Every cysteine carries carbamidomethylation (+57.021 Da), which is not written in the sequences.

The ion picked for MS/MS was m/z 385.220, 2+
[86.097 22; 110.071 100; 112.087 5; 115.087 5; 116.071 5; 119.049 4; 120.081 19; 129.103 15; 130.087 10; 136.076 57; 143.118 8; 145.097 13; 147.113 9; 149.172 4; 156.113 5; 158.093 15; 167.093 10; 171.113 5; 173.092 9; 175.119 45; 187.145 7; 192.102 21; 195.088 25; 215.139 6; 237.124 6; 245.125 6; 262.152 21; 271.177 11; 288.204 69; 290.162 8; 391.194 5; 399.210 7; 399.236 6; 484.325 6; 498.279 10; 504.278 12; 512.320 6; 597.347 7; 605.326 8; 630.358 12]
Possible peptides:
#1 TAVVSHR (very likely)
Modified residues: none | Elemental formula: C32H56N12O10 | Share of listed intensity explained: 34% | Cleavage: one end was not made by the enzyme
Annotated peaks: Imm-H = 110.071; Imm-R-NH3 = 112.087; a2 = 145.097; y1-NH3 = 158.093; b2 = 173.092; y1 = 175.119; y3 = 399.210; y4 = 498.279; y5 = 597.347

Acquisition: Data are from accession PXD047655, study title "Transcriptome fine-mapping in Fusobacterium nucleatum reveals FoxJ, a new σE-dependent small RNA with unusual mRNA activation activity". The analysed material came from Fusobacterium nucleatum subsp. nucleatum ATCC 23726. Experimental condition: strain: ATCC 23726; material: cells; genome: NZ_CP028109.1. The digesting enzyme was trypsin. Acquisition details: instrument Orbitrap Fusion, fragmentation HCD.